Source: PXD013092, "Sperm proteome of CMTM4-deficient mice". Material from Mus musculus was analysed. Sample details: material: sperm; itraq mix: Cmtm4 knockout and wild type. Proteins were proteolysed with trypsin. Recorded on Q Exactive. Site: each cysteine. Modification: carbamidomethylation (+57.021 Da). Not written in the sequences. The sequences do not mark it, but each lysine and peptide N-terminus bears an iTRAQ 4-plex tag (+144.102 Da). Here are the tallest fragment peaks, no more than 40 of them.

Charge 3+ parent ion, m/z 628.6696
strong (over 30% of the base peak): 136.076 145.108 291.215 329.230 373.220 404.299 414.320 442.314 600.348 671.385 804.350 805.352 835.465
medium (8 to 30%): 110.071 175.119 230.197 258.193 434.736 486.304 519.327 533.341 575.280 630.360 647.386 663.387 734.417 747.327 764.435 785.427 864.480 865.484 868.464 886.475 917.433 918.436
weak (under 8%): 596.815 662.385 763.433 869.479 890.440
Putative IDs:
1) LDINANTYTSQDLK - 99%
Mods: only the fixed ones
Error: -0.5 ppm
Share of listed intensity explained: 59%
Protein's organism: Mus musculus
Ions assigned:
m/z 136.076: imm(Y)
m/z 145.108: whole tag
m/z 230.197: a1
m/z 258.193: b1
m/z 291.215: y1
m/z 373.220: b2
m/z 404.299: y2
m/z 486.304: b3
m/z 519.327: y3
m/z 600.348: b4
m/z 630.360: y4-NH3
m/z 647.386: y4
m/z 671.385: b5
m/z 734.417: y5
m/z 785.427: b6
m/z 835.465: y6
m/z 868.464: b7-H2O
m/z 886.475: b7